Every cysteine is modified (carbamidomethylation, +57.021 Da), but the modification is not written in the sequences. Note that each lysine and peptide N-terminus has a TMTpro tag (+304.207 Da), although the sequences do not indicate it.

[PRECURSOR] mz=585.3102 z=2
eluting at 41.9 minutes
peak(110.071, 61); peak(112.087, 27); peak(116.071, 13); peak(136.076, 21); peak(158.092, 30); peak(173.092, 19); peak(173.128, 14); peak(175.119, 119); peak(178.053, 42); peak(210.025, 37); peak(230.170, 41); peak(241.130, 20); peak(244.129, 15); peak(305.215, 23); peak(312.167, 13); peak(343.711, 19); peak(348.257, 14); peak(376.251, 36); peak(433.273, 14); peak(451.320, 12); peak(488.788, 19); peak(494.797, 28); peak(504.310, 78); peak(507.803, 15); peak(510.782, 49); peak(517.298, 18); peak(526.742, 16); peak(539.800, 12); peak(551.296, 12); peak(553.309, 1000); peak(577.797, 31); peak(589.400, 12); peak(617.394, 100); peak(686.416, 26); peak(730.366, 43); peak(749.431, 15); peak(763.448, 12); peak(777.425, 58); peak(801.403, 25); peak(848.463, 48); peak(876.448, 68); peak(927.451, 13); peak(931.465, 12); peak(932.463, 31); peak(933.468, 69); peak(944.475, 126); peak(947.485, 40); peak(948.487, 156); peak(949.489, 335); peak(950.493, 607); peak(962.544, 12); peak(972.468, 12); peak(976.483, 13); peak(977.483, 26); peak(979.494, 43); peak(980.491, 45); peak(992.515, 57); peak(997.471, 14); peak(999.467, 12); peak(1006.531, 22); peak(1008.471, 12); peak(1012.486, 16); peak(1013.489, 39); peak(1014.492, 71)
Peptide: AGALCAM(ox)R
Posterior probability: 0.90
Modified residues: oxidation on M7; Chemical formula: C41[13C]7H85N13[15N]2O14S2; Bond coverage: 7 of 7; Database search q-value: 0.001; Species: Mus musculus; Precursor neutral mass: 1168.606 Da; Residues whose order the peaks leave open: none
Matched peaks:
  553.31 p-CH4SO(2+)
  175.12 y1
  617.39 b4
  504.31 b3
  777.43 b5
  848.46 b6
  730.37 y7-CH4SO
  376.25 b1
  158.09 y1-NH3
  112.09 immonium R-NH3
  977.48 b7-H2O
  305.22 whole tag
  749.43 a5
  433.27 b2
  348.26 a1
  589.40 a4

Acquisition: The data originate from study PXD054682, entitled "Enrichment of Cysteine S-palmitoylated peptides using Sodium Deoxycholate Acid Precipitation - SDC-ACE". Species listed for the study: Acyrthosiphon pisum and Mus musculus. The sample: material: tissue membrane protein fraction (pooled TMT mix of six tissues); tmt channels: kidney, heart, brain, liver, brown adipose tissue, white adipose tissue (2 replicates each), tissue mixture; extract: SDC-ACE enriched de-palmitoylated peptides; method: TMTpro labelling, high pH RP fractionation, Orbitrap Exploris 480, HCD; fraction: high pH fraction 04. Proteins were digested with trypsin. Method used for fragmentation: HCD.